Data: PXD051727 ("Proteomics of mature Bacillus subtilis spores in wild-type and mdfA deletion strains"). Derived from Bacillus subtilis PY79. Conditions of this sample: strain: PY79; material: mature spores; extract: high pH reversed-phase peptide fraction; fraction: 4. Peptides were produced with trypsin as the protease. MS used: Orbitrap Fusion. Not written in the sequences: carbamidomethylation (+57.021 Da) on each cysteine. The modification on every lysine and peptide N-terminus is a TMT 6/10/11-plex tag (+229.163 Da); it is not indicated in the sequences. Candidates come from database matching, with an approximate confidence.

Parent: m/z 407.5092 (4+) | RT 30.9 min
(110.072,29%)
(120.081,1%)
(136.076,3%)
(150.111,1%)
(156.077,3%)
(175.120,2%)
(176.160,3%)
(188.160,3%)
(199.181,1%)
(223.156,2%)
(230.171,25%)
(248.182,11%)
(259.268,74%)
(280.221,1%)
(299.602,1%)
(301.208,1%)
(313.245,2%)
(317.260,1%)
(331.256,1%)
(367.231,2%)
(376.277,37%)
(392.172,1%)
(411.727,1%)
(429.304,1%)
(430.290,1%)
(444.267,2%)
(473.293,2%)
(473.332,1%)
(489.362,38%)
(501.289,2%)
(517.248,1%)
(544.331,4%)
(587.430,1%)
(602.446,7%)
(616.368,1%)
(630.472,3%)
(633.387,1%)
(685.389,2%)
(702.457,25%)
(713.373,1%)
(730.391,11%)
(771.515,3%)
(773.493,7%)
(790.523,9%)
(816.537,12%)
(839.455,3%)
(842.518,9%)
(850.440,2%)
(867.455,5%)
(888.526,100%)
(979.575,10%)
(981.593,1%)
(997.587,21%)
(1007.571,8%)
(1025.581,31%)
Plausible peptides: {"KDADHIIK": "secure"}
Modified residues: only the fixed ones
Chemical formula: C65[13C]12H130N15[15N]3O19
Theoretical neutral mass: 1626.0073 Da
Mass error: +0.2 ppm
Backbone bonds with an ion: 7 of 7
Source protein: Serine--tRNA ligase (serS, P37464)
Protein positions: 67-74
Protein's organism: Bacillus subtilis
Observed mass: 1626.008 Da
Residues the ladder does not order: none
Identified fragments:
(110.072,29%) = Imm-H
(120.081,1%) = n/a
(136.076,3%) = n/a
(150.111,1%) = n/a
(156.077,3%) = n/a
(175.120,2%) = n/a
(176.160,3%) = n/a
(188.160,3%) = n/a
(199.181,1%) = n/a
(223.156,2%) = n/a
(230.171,25%) = tag ion
(248.182,11%) = n/a
(259.268,74%) = n/a
(280.221,1%) = n/a
(299.602,1%) = n/a
(301.208,1%) = n/a
(313.245,2%) = n/a
(317.260,1%) = n/a
(331.256,1%) = n/a
(367.231,2%) = n/a
(376.277,37%) = y1
(392.172,1%) = n/a
(411.727,1%) = n/a
(429.304,1%) = n/a
(430.290,1%) = n/a
(444.267,2%) = n/a
(473.293,2%) = n/a
(473.332,1%) = n/a
(489.362,38%) = y2
(501.289,2%) = n/a
(517.248,1%) = n/a
(544.331,4%) = n/a
(587.430,1%) = b1
(602.446,7%) = y3
(616.368,1%) = n/a
(630.472,3%) = n/a
(633.387,1%) = n/a
(685.389,2%) = n/a
(702.457,25%) = b2
(713.373,1%) = n/a
(730.391,11%) = n/a
(771.515,3%) = n/a
(773.493,7%) = b3
(790.523,9%) = n/a
(816.537,12%) = n/a
(839.455,3%) = n/a
(842.518,9%) = n/a
(850.440,2%) = n/a
(867.455,5%) = n/a
(888.526,100%) = b4
(979.575,10%) = n/a
(981.593,1%) = n/a
(997.587,21%) = a5
(1007.571,8%) = b5-H2O
(1025.581,31%) = b5